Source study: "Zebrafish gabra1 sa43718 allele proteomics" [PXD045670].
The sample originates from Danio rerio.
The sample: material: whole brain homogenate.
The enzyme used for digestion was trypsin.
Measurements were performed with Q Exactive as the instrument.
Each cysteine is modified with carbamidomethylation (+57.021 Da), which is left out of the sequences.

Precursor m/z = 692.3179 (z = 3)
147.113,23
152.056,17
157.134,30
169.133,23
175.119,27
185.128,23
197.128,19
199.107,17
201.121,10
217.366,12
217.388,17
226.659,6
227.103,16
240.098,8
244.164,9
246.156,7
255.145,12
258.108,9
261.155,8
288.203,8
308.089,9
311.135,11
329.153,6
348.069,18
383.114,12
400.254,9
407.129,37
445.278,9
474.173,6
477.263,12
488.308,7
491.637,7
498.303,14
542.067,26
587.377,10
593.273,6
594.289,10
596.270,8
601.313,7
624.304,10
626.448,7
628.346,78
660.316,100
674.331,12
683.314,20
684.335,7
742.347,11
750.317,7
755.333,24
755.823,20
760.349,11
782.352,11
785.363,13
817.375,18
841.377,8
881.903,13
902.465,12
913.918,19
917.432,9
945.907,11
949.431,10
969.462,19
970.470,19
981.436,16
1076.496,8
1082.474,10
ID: LAEQAERYDEM(ox)VDSM(ox)KK (prob. 0.90)
Modifications: oxidation on M11 and oxidation on M15; Formula: C85H139N23O33S2; Monoisotopic mass: 2073.9347 Da; Precursor error: -1.4 ppm; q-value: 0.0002; From protein: 14-3-3 protein epsilon (ywhae1, Q7ZW20); Location: 13-29; Order not shown by the fragments: E3-Q4, A5-D9, E10-V12, S14-K16
Annotation: 147.113 y1; 157.134 a2; 185.128 b2; 255.145 y4²⁺; 445.278 y4-CH4SO; 624.304 y5; 785.363 y13-CH4SO²⁺; 817.375 y13²⁺; 913.918 y15-CH4SO²⁺; 945.907 y15²⁺; 949.431 y16-CH4SO²⁺; 981.436 y16²⁺; 1076.496 b9